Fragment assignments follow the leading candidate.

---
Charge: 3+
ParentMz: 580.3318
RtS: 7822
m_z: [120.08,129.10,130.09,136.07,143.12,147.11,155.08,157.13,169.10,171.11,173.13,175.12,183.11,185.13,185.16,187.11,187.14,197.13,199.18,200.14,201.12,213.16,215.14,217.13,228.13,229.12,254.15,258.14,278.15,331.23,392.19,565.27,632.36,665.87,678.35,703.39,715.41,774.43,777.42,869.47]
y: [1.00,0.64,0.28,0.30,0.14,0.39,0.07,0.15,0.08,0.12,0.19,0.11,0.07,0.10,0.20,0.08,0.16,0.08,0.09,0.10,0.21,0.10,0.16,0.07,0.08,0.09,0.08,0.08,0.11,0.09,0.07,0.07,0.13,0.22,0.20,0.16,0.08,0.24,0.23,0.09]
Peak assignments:
120.08,immonium F
129.10,y1-H2O
130.09,y1-NH3
147.11,y1
187.14,a2
197.13,b2-H2O
215.14,b2
331.23,y3
392.19,int. PFF
632.36,y6
703.39,y7
774.43,y8
Leading candidate: LTFLPFFVAAATEALK
Est. probability: 0.90
Theoretical neutral mass: 1737.9705 Da; Mass error: +1.7 ppm

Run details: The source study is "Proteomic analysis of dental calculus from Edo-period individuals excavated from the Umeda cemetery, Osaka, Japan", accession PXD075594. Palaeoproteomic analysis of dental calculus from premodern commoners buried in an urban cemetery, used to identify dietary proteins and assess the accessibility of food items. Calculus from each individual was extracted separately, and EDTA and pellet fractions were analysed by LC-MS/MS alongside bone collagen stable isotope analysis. Experimental condition: organism: Homo sapiens; material: dental calculus (archaeological). Proteolysis was carried out with trypsin. Setup: Q Exactive Plus, HCD.